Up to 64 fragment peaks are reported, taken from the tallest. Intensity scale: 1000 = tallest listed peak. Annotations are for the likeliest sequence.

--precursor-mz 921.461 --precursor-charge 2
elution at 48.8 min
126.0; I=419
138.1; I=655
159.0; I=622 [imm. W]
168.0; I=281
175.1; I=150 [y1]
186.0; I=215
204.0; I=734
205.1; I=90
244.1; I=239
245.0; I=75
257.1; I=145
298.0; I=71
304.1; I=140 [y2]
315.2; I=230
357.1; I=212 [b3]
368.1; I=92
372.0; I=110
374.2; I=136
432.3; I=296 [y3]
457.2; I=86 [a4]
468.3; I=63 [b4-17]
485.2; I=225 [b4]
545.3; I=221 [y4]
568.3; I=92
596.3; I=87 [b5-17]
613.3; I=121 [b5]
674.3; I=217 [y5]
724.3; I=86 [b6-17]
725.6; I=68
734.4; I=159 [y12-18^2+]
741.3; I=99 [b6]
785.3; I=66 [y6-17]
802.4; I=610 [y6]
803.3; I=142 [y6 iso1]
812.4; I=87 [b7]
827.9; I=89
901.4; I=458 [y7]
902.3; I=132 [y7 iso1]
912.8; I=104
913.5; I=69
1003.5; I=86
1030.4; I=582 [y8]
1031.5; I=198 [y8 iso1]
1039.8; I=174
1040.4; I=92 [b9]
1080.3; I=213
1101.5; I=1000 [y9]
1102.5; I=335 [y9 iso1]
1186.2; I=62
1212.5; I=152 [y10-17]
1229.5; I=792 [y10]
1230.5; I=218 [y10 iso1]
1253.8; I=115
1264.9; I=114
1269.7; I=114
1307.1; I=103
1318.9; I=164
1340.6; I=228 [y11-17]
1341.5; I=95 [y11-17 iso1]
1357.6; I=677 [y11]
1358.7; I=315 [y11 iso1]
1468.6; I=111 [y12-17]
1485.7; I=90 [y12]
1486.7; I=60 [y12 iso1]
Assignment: LGWQQQAEVQELQER
Estimated probability: 99%
Also possible: n/a
PTMs: none
Chemical formula: C79H124N24O27
Monoisotopic mass: 1840.9068 Da
Share of listed intensity explained: 65%
Backbone bonds with an ion: 12 of 14
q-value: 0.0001
From protein: Microtubule-associated tumor suppressor candidate 2 homolog (Mtus2, Q3UHD3)
Location: 1073-1087
Observed mass: 1840.907 Da

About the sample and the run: Origin (species): Mus musculus. The enzyme used for digestion was trypsin. Spectra were recorded on Orbitrap Fusion using HCD fragmentation. Expect fragment mass errors of up to 0.5 m/z.